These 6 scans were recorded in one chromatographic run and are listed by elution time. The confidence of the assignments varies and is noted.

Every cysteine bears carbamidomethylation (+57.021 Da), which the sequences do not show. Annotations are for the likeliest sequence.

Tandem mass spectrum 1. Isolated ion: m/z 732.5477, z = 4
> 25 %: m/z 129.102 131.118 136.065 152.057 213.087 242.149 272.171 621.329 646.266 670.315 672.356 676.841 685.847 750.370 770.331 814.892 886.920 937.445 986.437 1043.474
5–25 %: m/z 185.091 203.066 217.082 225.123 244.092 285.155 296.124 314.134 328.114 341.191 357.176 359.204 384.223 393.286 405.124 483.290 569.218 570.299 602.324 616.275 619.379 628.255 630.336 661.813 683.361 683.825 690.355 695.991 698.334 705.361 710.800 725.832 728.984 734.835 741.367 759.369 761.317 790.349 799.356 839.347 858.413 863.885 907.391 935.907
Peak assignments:
- y2 +PR, 272.171
- y6, 770.331
- b2 +LQ, 242.149
- b3 +D, 357.176
- b6 +SSD, 646.266
- y3-98, 341.191
- y6-98, 672.356
- y7-98, 839.347
- y12-98(2+), 670.315
- y13-98(2+), 734.835
- y14-98(2+), 799.356
- y15-98(2+), 863.885
- y16-98(2+), 907.391
- y17-98(2+), 935.907
- y18-98(2+), 986.437
- b2-17, 225.123
- b6-18, 628.255
- internal PDT-18, 296.124
- internal PDT, 314.134
- internal DPD, 328.114
- internal DSSD, 405.124
Ranked matches: {"LQDSSDPDTGSEEEGSSRLS(ph)PPHS(ph)PR": "probable, 90%"}
Modified residues: phosphorylation on S20 and phosphorylation on S24; Theoretical neutral mass: 2926.1655 Da

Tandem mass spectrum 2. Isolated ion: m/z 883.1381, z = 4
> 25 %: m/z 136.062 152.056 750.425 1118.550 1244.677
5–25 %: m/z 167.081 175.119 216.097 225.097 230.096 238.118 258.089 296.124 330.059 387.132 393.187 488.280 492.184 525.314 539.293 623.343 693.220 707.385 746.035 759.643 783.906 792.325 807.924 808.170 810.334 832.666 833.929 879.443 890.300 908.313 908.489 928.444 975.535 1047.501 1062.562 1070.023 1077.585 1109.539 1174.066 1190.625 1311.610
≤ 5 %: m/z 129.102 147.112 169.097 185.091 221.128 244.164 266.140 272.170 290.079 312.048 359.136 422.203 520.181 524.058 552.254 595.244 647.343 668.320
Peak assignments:
- y1 +K, 147.112
- y4 +HQL, 525.314
- y6 +PQ, 750.425
- y8 +PQ, 975.535
- y9 +S, 1062.562
- y11 +GA, 1190.625
- y17(2+), 928.444
- y20(2+) +PSV, 1070.023
- y21(2+) +P, 1118.550
- y21(3+), 746.035
- y24(2+) +PCE, 1311.610
- b2 +HS, 225.097
- b6, 693.220
- b8 +SQ, 908.313
- y1-18, 129.102
- y21-18(2+), 1109.539
- y22-18(2+), 1174.066
- b4-98, 393.187
- b6-98, 595.244
- b8-98, 810.334
- b8-18, 890.300
- internal PS-18, 167.081
- internal PS, 185.091
- internal SQ, 216.097
- internal PC-28, 230.096
- internal PC, 258.089
- internal CE, 290.079
- internal PCE, 387.132
Ranked matches: {"HSS(ph)VSDSQPCEPPSVGTEYSQGASPQPQHQLK": "possible, 55%", "HSSVS(ph)DSQPCEPPSVGTEYSQGASPQPQHQLK": "unlikely, 25%"}

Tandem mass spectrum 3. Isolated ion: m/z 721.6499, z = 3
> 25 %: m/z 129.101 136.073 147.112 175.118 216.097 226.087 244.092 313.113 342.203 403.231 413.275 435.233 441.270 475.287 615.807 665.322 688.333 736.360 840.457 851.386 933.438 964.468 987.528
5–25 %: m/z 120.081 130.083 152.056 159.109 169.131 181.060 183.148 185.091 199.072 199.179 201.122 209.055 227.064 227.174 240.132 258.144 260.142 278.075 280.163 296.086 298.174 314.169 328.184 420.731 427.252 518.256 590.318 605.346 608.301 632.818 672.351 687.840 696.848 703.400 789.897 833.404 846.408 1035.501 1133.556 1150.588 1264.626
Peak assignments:
- y1 +K, 147.112
- y4 +SLQ, 475.287
- y5 +D, 590.318
- y6 +L, 703.400
- y7 +H, 840.457
- y7(2+), 420.731
- y8 +F, 987.528
- y9 +Y, 1150.588
- y10 +N, 1264.626
- y10(2+), 632.818
- y11(2+) +Q, 696.848
- y13(2+) +SV, 789.897
- b2 +NE, 244.092
- y1-18, 129.101
- y2-17, 258.144
- y9-17, 1133.556
- y11-18(2+), 687.840
- y11-17(2+), 688.333
- b2-17, 227.064
- b3-98, 313.113
- a2, 216.097
- immonium F, 120.081
- immonium Y, 136.073
Ranked matches: {"NES(ph)SSSVQNYFHLDSLQK": "probable, 85%", "NESS(ph)SSVQNYFHLDSLQK": "unlikely, 10%"}
Modified residues: phosphorylation on S3; Theoretical neutral mass: 2161.9317 Da

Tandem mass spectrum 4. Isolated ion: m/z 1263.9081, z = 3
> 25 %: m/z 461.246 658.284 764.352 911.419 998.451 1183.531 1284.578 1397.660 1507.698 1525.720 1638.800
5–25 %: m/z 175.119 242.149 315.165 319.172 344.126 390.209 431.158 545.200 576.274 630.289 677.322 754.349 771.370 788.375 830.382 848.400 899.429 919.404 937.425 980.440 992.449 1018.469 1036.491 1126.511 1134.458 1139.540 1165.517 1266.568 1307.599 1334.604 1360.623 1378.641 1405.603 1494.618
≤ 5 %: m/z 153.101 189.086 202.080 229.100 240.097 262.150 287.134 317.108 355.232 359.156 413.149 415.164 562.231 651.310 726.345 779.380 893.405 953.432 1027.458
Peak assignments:
- y1 +R, 175.119
- y2 +S, 262.150
- y3 +G, 319.172
- y4 +A, 390.209
- y5 +A, 461.246
- y6 +D, 576.274
- y7 +T, 677.322
- y8 +S, 764.352
- y9 +F, 911.419
- y10 +S, 998.451
- y11 +Q, 1126.511
- y12 +G, 1183.531
- y13 +T, 1284.578
- y14 +L, 1397.660
- y15 +Q, 1525.720
- y16 +I, 1638.800
- b2 +ST, 189.086
- b10, 1134.458
- b14, 1494.618
- y9-18, 893.405
- y10-18, 980.440
- y12-18, 1165.517
- y13-18, 1266.568
- y15-18, 1507.698
- y22-18(2+), 1139.540
- b4-98, 359.156
- b9-98, 937.425
- b10-98, 1036.491
- b20-98(2+), 1027.458
- internal SN, 202.080
- internal PM, 229.100
- internal IQ, 242.149
- internal TGQ, 287.134
- internal SNL, 315.165
- internal DSN, 317.108
- internal PMD, 344.126
- internal LIQ, 355.232
- internal APMD, 415.164
- internal PMDS, 431.158
- internal PMDSN, 545.200
- internal PMDSNL, 658.284
Ranked matches: {"STST(ph)PNVHMVSTTAPMDSNLIQLTGQSFSTDAAGSR": "likely, 70%", "STS(ph)TPNVHMVSTTAPMDSNLIQLTGQSFSTDAAGSR": "unlikely, 25%"}

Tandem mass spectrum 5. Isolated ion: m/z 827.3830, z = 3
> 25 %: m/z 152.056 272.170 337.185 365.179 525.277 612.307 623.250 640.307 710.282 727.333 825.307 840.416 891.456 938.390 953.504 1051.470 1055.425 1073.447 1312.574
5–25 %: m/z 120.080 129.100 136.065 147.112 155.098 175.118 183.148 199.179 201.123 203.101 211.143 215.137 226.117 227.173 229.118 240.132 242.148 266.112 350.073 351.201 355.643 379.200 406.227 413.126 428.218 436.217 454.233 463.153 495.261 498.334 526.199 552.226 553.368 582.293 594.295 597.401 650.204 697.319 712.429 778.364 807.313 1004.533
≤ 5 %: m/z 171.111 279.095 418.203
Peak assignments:
- y1 +R, 175.118
- y2 +P, 272.170
- y4 +SS(ph), 526.199
- y5 +P, 623.250
- y6 +S, 710.282
- y6(2+), 355.643
- y7 +D, 825.307
- y8 +L, 938.390
- y9 +L, 1051.470
- b5, 454.233
- b6 +W, 640.307
- b7 +S, 727.333
- b11, 1073.447
- y4-98, 428.218
- y5-98, 525.277
- y6-98, 612.307
- y8-98, 840.416
- y9-98, 953.504
- b3-18, 266.112
- b4-18, 379.200
- b5-18, 436.217
- b11-18, 1055.425
- b14-18, 1312.574
- internal LG, 171.111
- internal PL-28, 183.148
- internal LL-28, 199.179
- internal SL, 201.123
- internal PL, 211.143
- internal LL, 227.173
- internal LD, 229.118
Ranked matches: {"EGPLGWSSDGSLGSVLLDSPSS(ph)PR": "likely, 80%", "EGPLGWSSDGSLGSVLLDSPS(ph)SPR": "unlikely, 15%"}

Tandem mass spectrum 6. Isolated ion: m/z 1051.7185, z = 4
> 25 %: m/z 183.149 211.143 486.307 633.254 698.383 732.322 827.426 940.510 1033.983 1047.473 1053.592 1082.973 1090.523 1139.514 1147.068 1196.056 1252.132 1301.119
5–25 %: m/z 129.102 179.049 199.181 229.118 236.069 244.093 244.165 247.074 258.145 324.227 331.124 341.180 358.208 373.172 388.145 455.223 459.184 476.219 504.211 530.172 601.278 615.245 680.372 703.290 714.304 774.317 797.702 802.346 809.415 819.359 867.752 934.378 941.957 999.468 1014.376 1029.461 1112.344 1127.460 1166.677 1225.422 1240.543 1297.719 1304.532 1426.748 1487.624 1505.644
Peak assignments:
- y2 +PK, 244.165
- y3 +N, 358.208
- y4 +K, 486.307
- y6 +PD, 698.383
- y7 +E, 827.426
- y8 +L, 940.510
- y9 +I, 1053.592
- y10 +I, 1166.677
- y11 +M, 1297.719
- y12 +E, 1426.748
- b2 +MD, 247.074
- b5 +TGV, 504.211
- b6 +E, 633.254
- b7 +V, 732.322
- b8 +S, 819.359
- b9 +D, 934.378
- b10 +I, 1047.473
- b15, 1505.644
- y1-18, 129.102
- y3-17, 341.180
- y6-18, 680.372
- y7-18, 809.415
- y16-98(2+), 941.957
- y17-98(2+), 999.468
- y18-98(2+), 1082.973
- y19-98(2+), 1139.514
- y20-98(2+), 1196.056
- y22-98(2+), 1301.119
- b6-18, 615.245
- b10-18, 1029.461
- b15-18, 1487.624
- a5, 476.219
- internal PI-28, 183.149
- internal PI, 211.143
- internal VE, 229.118
- internal QD, 244.093
- internal TGV, 258.145
- internal PII, 324.227
- internal SQD, 331.124
- internal DTGV, 373.172
- internal GSQD, 388.145
- internal PDKN, 455.223
Ranked matches: {"MDTGVEVSDIGSQDAPIILS(ph)DS(ph)EEEEMIILEPDKNPK": "confident, 99%"}
Modified residues: phosphorylation on S20 and phosphorylation on S22; Theoretical neutral mass: 4202.8453 Da

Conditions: The sample under study is from Homo sapiens. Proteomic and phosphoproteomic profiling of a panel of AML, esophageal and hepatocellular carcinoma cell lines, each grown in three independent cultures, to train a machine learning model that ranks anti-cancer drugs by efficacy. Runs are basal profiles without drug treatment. Sample details: material: cancer cell line. The protease used was trypsin. Tandem mass spectra were obtained on Q Exactive Plus.